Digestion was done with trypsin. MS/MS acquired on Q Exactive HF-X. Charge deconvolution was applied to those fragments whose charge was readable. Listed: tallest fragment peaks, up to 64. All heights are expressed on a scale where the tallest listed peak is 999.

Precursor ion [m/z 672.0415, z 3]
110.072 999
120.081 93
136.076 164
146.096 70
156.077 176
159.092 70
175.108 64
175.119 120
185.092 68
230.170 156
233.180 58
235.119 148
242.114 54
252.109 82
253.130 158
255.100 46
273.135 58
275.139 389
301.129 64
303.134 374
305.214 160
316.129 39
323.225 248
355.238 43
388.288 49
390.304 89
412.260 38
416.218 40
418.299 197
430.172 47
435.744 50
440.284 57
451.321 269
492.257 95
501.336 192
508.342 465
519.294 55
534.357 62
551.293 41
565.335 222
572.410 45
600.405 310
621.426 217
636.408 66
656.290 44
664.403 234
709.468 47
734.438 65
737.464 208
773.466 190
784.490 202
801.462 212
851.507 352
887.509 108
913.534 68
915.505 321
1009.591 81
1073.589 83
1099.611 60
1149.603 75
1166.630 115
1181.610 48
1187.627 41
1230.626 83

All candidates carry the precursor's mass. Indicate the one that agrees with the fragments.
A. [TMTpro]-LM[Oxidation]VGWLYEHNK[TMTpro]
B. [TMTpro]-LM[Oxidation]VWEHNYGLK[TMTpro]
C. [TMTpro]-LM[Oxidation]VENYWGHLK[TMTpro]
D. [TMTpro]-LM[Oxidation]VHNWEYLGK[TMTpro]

Candidate D.

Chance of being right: 99%
Peak assignments: 110.072 Imm-H | 136.076 Imm-Y | 159.092 Imm-W | 252.109 int(HN) | 273.135 int(NW-28) | 301.129 int(NW) | 305.214 cleaved tag | 316.129 int(WE) | 390.304 a1 | 418.299 b1 | 430.172 int(NWE) | 451.321 y1 | 501.336 b2-64 | 508.342 y2 | 551.293 b6^2+ | 565.335 b2 | 600.405 b3-64 | 621.426 y3 | 636.408 a3 | 664.403 b3 | 737.464 b4-64 | 773.466 a4 | 784.490 y4 | 801.462 b4 | 851.507 b5-64 | 887.509 a5 | 913.534 y5 | 915.505 b5 | 1099.611 y6 | 1166.630 b7-64 | 1230.626 b7